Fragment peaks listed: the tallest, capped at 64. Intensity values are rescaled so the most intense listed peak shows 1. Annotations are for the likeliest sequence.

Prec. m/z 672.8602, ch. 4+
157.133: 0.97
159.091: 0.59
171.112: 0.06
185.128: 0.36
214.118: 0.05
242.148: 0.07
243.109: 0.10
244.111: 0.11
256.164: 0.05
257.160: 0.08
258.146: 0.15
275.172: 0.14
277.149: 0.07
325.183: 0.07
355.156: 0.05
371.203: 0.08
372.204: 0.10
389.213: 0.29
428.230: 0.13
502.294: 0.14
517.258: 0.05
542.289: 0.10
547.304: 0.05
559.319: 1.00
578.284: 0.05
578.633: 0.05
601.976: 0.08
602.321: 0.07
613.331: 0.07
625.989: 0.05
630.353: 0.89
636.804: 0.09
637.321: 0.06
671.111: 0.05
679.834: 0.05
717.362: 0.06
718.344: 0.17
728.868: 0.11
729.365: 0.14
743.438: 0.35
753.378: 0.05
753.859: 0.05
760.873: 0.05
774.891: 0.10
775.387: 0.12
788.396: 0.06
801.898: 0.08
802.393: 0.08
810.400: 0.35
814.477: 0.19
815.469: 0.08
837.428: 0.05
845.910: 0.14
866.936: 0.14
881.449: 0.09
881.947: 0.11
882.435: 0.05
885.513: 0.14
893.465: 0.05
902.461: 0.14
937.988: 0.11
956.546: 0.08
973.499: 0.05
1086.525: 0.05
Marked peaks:
157.13: a2+
159.09: imm(W)
171.11: internal AV
185.13: b2+
214.12: internal AAA
242.15: internal LAG
243.11: internal NQ
256.16: internal LAA
257.16: y2-H2O+
258.15: y2-NH3+
275.17: y2+
371.20: b3+
389.21: y3+
428.23: b4+
502.29: y4+
542.29: y5-NH3+
559.32: y5+
613.33: y6-NH3+
630.35: y6+
728.87: b14++
729.37: b14++ 13C
743.44: y7+
801.90: b15-NH3++
802.39: b15-NH3++ 13C
810.40: b15++
814.48: y8+
866.94: b16++
885.51: y9+
893.47: b17-H2O++
902.46: b17++
937.99: b18++
956.55: y10+
973.50: b19++
Call: AIWGFNGTERPGAVYLAAALAGLNQK
Probability correct: 99%
Close rivals: nothing close
Modifications: none
Molecular formula: C123H190N34O34
Calculated monoisotopic mass: 2687.4184 Da
Precursor error: -2.5 ppm
Matched intensity: 76%
Neutral mass: 2687.412 Da
Residues whose order the peaks leave open: A1-I2, F5-V14, Q25-K26

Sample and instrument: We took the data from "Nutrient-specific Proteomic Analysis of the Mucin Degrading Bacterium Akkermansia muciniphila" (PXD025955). The sample was taken from Akkermansia muciniphila ATCC BAA-835. The sample: strain: ATCC BAA-835; material: whole cells. Enzyme used for proteolysis: trypsin.